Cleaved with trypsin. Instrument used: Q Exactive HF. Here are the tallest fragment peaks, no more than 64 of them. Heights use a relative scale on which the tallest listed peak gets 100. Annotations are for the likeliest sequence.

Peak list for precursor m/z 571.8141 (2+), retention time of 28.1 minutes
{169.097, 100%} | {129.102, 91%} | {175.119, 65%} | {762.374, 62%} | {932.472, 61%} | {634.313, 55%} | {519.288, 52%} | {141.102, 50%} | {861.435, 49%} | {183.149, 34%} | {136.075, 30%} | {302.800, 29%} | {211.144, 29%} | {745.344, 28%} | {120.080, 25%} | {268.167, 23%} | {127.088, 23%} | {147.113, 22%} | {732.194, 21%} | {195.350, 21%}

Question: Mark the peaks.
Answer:
175.119,y1 +R
519.288,y5
634.313,y6 +D
762.374,y7 +Q
861.435,y8 +V
932.472,y9 +A
211.144,b2 +IP
745.344,y7-NH3
183.149,a2
141.102,PA-CO internal
169.097,PA internal
268.167,PAV internal

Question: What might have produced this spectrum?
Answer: IPAVQDTTAAR
Confidence in the match: very high